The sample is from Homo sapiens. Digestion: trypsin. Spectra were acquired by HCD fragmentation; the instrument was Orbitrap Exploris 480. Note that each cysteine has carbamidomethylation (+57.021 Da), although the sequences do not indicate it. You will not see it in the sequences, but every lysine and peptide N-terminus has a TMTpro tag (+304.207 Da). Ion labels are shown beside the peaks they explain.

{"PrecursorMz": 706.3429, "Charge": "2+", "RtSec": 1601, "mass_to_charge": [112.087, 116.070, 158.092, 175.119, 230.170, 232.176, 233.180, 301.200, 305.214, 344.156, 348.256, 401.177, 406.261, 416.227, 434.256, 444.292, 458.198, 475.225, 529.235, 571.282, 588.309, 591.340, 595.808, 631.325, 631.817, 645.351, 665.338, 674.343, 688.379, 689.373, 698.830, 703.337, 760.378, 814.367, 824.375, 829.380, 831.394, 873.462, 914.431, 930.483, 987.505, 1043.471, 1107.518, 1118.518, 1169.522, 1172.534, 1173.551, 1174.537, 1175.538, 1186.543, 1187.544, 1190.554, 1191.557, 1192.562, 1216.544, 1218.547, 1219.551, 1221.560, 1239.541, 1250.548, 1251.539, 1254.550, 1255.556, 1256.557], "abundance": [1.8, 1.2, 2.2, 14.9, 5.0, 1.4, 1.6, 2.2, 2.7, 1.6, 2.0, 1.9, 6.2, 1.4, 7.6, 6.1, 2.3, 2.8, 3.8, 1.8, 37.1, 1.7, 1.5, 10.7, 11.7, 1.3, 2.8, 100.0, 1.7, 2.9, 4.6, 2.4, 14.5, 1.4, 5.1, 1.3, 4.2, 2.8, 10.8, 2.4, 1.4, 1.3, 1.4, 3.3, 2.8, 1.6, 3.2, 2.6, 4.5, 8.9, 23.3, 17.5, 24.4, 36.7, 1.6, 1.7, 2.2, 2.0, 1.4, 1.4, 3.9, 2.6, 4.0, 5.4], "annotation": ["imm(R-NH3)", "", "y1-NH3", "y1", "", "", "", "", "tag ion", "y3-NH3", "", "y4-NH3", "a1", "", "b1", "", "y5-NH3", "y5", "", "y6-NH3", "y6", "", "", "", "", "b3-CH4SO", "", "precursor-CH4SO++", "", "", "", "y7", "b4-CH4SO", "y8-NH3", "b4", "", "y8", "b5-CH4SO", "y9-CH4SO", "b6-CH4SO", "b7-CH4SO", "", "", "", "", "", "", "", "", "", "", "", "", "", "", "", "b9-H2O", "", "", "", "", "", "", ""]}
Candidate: EM(+15.99)QDLGGGER [very high, 99%]
Calculated mass: 1410.6734 Da
Organism: Homo sapiens